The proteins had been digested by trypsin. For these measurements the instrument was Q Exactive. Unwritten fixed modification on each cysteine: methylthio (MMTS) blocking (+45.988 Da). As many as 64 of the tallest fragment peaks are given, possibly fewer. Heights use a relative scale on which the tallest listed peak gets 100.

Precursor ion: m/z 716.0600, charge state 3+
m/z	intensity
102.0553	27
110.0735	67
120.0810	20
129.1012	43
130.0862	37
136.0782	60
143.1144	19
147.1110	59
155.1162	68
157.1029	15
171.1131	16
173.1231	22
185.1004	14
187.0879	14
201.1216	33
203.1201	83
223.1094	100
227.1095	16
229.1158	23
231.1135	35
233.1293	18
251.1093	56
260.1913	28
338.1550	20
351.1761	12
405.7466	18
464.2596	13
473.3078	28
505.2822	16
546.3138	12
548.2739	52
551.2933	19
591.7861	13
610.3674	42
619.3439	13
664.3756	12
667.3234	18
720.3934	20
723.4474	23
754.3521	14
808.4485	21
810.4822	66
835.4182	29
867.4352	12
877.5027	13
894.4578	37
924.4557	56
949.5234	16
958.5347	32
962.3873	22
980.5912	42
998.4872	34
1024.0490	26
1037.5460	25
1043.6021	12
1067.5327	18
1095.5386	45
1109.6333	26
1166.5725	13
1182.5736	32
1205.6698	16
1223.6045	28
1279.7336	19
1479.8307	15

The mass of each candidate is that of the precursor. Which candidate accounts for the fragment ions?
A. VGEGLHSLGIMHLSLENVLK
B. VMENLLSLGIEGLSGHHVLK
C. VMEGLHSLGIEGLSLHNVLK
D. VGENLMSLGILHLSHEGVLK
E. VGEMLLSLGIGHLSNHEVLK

C

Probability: 0.99
Annotation:
147.1110 → y1
473.3078 → y4
610.3674 → y5
723.4474 → y6
810.4822 → y7
405.7466 → y7^2
980.5912 → y9
1109.6333 → y10
1279.7336 → y12
1479.8307 → y14
958.5347 → y18^2
1024.0490 → y19^2
231.1135 → b2
667.3234 → b6
754.3521 → b7
867.4352 → b8
924.4557 → b9
1037.5460 → b10
1166.5725 → b11
1223.6045 → b12
894.4578 → b17^2
129.1012 → y1-H2O
130.0862 → y1-NH3
546.3138 → y10-H2O^2
1205.6698 → y11-NH3
949.5234 → y18-H2O^2
203.1201 → a2
171.1131 → int(GL)
201.1216 → int(SL)
351.1761 → int(HNV)
464.2596 → int(LHNV)
102.0553 → immonium E
110.0735 → immonium H
Probable co-eluting peptide: SYSPYDMLESIK (2+), giving y6 720.3934, y7 835.4182, y8 998.4872, y9 1095.5386, y10 1182.5736